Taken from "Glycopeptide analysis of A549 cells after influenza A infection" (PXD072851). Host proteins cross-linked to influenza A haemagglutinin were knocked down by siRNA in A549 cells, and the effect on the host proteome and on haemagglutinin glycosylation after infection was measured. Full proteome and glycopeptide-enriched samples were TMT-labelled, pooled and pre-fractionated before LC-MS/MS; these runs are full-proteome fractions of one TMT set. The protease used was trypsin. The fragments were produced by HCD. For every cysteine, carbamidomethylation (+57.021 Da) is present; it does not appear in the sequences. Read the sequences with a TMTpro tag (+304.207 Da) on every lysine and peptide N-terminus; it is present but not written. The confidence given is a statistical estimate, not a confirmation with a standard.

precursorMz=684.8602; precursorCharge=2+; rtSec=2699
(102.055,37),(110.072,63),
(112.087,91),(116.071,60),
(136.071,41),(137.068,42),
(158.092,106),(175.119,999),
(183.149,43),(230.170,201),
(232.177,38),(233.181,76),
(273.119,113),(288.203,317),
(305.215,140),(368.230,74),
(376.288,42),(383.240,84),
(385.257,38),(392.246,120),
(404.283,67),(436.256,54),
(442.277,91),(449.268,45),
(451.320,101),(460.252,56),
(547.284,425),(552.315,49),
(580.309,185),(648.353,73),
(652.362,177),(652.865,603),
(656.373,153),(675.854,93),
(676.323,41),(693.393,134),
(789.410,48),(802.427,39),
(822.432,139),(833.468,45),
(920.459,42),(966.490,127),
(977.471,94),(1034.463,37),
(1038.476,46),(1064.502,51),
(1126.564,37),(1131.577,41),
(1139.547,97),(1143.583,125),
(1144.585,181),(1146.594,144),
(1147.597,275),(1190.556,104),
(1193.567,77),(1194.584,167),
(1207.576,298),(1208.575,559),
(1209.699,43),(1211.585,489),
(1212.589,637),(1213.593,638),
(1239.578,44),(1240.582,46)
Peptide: SGMLESGIDR (near certain, 99%)
Mods: only the fixed ones | Chemical formula: C50[13C]7H98N14[15N]2O20S | Precursor mass error: +1.4 ppm | Explained intensity: 32% | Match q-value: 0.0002 | Protein's organism: Homo sapiens
Assigned peaks: 175.119: y1, 460.252: y4, 547.284: y5, 676.323: y6, 789.410: y7, 920.459: y8, 977.471: y9, 392.246: b1, 449.268: b2, 580.309: b3, 693.393: b4, 822.432: b5, 966.490: b7, 158.092: y1-NH3, 273.119: y2-NH3, 552.315: a3, 675.854: parent-H2O^2, 102.055: Imm-E, 112.087: Imm-R-NH3, 305.215: tag ion